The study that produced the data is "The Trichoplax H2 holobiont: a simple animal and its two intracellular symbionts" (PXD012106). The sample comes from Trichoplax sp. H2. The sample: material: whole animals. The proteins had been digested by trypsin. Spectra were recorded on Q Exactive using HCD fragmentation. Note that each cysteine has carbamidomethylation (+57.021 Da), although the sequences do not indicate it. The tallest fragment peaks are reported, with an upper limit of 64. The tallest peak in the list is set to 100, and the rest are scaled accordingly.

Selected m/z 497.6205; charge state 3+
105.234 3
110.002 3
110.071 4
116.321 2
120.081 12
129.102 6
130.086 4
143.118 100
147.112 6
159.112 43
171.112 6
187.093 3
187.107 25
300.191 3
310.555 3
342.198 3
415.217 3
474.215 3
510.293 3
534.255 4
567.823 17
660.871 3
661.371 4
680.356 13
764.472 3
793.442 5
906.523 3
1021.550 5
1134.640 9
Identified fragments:
- 120.08: immonium F
- 129.10: y1-H2O
- 130.09: y1-NH3
- 143.12: a2
- 147.11: y1
- 159.11: SV-CO internal
- 171.11: b2
- 187.11: SV internal
- 300.19: ISV internal
- 342.20: LDI internal
- 415.22: SVLD internal
- 534.26: y4-H2O
- 567.82: y9++
- 660.87: y11++
- 661.37: y11++ 13C
- 680.36: y5
- 793.44: y6
- 906.52: y7
- 1021.55: y8
- 1134.64: y9
Peptide call: GISVLDIIKEFEK
Posterior probability: 99%
Lower-ranked matches: none
PTMs: none | Matched intensity: 91% | Cleavages seen: 7 of 12 | Protein match: UDP-glucose 4-epimerase (TRIADDRAFT_57929, B3S253) | Observed mass: 1489.840 Da | Stretches of unproven order: G1-I2, S3-V4, K9-E12